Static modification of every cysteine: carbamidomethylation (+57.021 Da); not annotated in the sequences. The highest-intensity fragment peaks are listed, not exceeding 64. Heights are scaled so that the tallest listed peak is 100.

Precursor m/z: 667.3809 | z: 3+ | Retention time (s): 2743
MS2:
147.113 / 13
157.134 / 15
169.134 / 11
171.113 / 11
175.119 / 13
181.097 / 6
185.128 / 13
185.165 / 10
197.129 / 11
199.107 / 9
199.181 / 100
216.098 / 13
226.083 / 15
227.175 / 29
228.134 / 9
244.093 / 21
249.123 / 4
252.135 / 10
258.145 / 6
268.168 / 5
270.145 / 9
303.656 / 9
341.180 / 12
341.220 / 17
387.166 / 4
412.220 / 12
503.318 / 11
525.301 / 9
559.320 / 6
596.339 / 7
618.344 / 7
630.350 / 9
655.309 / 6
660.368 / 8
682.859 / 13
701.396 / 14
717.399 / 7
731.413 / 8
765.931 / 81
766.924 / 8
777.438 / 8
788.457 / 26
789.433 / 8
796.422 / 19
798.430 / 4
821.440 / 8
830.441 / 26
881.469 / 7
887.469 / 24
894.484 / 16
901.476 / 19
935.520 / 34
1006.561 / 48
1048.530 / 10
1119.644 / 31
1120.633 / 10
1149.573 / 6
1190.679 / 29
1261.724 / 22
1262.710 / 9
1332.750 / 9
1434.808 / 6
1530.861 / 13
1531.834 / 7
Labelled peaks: y1 147.113, y4 503.318, y5 618.344, y7 788.457, y8 935.520, y9 1006.561, y10 1119.644, y11 1190.679, y12 1261.724, y13 1332.750, y14^2 717.399, y15 1530.861, y15^2 765.931, y16^2 830.441, y17^2 887.469, b2 227.175, b3 341.220, b9 881.469, y2-H2O 258.145, y16-H2O^2 821.440, a2 199.181, int. AL-CO 157.134, int. GL 171.113, int. PT-H2O 181.097, int. AL 185.128, int. PT 199.107, int. NE-CO 216.098, int. NE-H2O 226.083, int. IN 228.134, int. NE 244.093, int. PTA-H2O 252.135, int. PTA 270.145, int. PTAA 341.180, int. PTAAA 412.220, int. PTAAAL 525.301
Putative peptide: IINEPTAAALAFGLDKVEK
Match probability: 99%
Alternative assignments: -
Modified residues: none; Formula: C91H150N22O28; Theoretical neutral mass: 1999.0990 Da; Backbone bonds with an ion: 14 of 18; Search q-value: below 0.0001; Protein: Chaperone protein DnaK (dnaK, A0A0J5XDH5); Position in protein: 168-186; Residues the ladder does not order: G13-L14, K16-E18

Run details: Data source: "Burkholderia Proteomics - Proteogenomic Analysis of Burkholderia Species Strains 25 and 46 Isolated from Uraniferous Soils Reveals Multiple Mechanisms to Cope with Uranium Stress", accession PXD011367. Taxon: Burkholderia sp. H5.7(2011). Recorded for this sample: strain: SRS-46; genome: SAMN08567954; material: cells; treatment: untreated (no uranium); dose: 0 µM uranium; time: 1 day; medium: 4 M medium with 0.04% yeast extract. Protease: trypsin. The experiment used Q Exactive as its mass spectrometer.